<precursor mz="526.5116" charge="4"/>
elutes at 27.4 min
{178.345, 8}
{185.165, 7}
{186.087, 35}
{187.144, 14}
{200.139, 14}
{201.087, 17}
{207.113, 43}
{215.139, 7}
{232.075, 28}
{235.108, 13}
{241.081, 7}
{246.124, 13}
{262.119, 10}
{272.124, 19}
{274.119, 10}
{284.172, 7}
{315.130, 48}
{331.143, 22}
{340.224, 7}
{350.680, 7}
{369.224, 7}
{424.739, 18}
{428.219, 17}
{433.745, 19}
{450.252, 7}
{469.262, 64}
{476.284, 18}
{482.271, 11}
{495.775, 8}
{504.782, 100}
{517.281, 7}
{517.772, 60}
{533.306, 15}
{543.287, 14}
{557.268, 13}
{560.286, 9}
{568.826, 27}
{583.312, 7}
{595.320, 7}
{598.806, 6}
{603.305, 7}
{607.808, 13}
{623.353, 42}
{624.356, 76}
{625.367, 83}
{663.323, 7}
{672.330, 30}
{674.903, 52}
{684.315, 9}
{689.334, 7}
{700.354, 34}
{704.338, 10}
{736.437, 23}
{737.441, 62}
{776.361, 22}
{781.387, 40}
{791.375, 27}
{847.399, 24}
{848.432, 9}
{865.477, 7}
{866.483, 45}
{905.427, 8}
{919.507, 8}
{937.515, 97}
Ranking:
1. EEVKPQETTTLASEFEHK	good, 90%
Elemental formula: C91H143N23O34; Theoretical neutral mass: 2102.0168 Da; Error: +0.2 ppm; Bonds covered: 7 of 17; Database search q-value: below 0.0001
Matched peaks: y3++ (207.113) | b2-H2O (241.081) | y2 (284.172) | y4 (560.286) | b5 (583.312) | y5 (689.334) | y6 (776.361) | y7 (847.399)

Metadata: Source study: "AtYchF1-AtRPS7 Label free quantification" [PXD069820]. The sample is from Arabidopsis thaliana. Experimental condition: material: whole seedlings; time: 11 days old. Digestion: trypsin. Instrument = Orbitrap Fusion Lumos; fragmentation = HCD.